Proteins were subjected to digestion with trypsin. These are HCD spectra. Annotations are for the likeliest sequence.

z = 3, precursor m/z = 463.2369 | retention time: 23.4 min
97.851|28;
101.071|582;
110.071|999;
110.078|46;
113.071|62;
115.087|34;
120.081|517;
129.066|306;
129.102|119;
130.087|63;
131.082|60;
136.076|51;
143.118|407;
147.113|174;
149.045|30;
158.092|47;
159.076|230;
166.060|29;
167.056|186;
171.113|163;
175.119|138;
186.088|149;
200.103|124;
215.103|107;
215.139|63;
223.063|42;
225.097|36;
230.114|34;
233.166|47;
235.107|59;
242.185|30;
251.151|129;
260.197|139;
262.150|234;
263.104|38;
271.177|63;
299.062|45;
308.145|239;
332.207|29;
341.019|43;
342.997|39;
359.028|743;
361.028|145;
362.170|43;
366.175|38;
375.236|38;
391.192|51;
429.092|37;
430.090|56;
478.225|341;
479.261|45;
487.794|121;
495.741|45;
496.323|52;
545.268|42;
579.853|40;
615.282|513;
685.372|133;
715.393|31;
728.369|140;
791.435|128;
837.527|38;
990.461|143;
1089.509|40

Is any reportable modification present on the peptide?
No.

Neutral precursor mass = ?
That works out to 1386.689 Da: (m/z − 1.00728) × 3.

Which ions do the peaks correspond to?
y1 +R = 175.119 | y2 +S = 262.150 | y3 +E = 391.192 | y4 +S = 478.225 | y5 +H = 615.282 | y5(2+) = 308.145 | y6 +I = 728.369 | y8 +DF = 990.461 | y9(2+) +V = 545.268 | b2 +GA = 129.066 | b3 +G = 186.088 | a2 = 101.071 | a3 = 158.092 | int. GL-CO = 143.118 | int. GL = 171.113 | int. VD = 215.103 | int. HS = 225.097 | int. DF-CO = 235.107 | int. IH = 251.151 | int. DF = 263.104 | int. VDF = 362.170 | imm H = 110.071 | imm F = 120.081

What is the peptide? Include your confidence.
GAGLVDFIHSESR - almost certain

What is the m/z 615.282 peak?
At m/z 615.282: y5, corresponding to the last 5 residues (HSESR), charge 1+.

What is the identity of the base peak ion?
At m/z 110.071 the ion is imm H, which denotes the immonium ion of histidine.

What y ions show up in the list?
y1, y2, y3, y4, y5, y6, y8 and y9.